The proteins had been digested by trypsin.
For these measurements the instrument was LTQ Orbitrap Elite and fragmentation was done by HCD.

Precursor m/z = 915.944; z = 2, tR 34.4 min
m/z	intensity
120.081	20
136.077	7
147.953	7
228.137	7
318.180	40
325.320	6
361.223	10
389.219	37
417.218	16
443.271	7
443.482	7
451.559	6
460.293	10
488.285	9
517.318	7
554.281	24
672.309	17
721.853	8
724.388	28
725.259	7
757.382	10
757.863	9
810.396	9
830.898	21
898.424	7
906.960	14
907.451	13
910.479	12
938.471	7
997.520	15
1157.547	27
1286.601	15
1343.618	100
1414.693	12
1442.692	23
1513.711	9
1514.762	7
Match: GLFAVGEC(cam)SSVGLHGANR (0.90)
Modified residues: carbamidomethylation on C8
Chemical formula: C77H123N25O25S
Calculated mass: 1829.8843 Da
Matched intensity: 83%
Bonds covered: 11 of 17
Measured neutral mass: 1829.873 Da
Order taken from the database: G1-L2, S10-V11, G12-L13, G15-R18
Annotated peaks:
- 120.081: F immonium
- 228.137: int. AVG
- 318.180: b3
- 361.223: a4
- 389.219: b4
- 417.218: y4
- 460.293: a5
- 488.285: b5
- 554.281: y5
- 672.309: y13²⁺
- 721.853: y14²⁺
- 724.388: y7
- 830.898: y16²⁺
- 906.960: prec-H2O²⁺
- 907.451: prec-NH3²⁺
- 910.479: y9
- 997.520: y10
- 1157.547: y11
- 1286.601: y12
- 1343.618: y13
- 1414.693: b14
- 1442.692: y14
- 1513.711: y15